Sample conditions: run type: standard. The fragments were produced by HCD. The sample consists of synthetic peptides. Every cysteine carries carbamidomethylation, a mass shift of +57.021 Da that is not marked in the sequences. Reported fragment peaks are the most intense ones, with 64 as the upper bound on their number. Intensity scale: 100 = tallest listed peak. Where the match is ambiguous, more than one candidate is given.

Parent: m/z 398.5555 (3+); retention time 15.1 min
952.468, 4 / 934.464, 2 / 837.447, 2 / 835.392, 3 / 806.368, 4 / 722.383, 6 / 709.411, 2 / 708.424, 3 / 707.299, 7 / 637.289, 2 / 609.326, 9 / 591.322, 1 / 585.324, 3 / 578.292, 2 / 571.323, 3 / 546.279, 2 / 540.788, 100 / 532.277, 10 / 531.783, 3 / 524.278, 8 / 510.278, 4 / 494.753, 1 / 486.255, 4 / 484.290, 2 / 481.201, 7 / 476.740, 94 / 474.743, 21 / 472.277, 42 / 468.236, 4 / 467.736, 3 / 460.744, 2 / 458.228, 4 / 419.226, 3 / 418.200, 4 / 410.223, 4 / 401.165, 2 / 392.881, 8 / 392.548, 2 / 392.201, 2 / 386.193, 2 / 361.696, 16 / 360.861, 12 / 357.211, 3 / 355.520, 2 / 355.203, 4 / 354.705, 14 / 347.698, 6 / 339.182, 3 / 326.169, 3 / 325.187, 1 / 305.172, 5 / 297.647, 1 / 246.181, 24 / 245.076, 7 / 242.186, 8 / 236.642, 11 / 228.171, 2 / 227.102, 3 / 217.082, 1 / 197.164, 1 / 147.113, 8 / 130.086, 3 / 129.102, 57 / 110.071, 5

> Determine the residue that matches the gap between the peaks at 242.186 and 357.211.
Gap 115.025: aspartate (D), residue mass 115.027.

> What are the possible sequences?
  IKDEVHPEVK: 99%

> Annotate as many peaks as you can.
| m/z | ion |
|---|---|
| 110.071 | imm. H |
| 129.102 | y(1)-H2O |
| 130.086 | y(1)-NH3 |
| 147.113 | y(1) |
| 217.082 | int. DE-CO |
| 227.102 | int. PE |
| 228.171 | y(2)-H2O |
| 236.642 | y(4)++ |
| 242.186 | b(2) |
| 245.076 | int. DE |
| 246.181 | y(2) |
| 305.172 | y(5)++ |
| 326.169 | int. PEV |
| 354.705 | y(6)++ |
| 357.211 | b(3) |
| 360.861 | y(9)+++ |
| 361.696 | b(6)++ |
| 392.548 | p-H2O+++ |
| 392.881 | p-NH3+++ |
| 410.223 | b(7)++ |
| 419.226 | y(7)++ |
| 467.736 | y(8)-H2O++ |
| 468.236 | y(8)-H2O++ 13C |
| 472.277 | y(4) |
| 474.743 | b(8)++ |
| 476.740 | y(8)++ |
| 481.201 | int. DEVH |
| 486.255 | b(4) |
| 524.278 | b(9)++ |
| 531.783 | y(9)-H2O++ |
| 532.277 | y(9)-NH3++ |
| 540.788 | y(9)++ |
| 585.324 | b(5) |
| 591.322 | y(5)-H2O |
| 722.383 | b(6) |
| 837.447 | y(7) |
| 934.464 | y(8)-H2O |
| 952.468 | y(8) |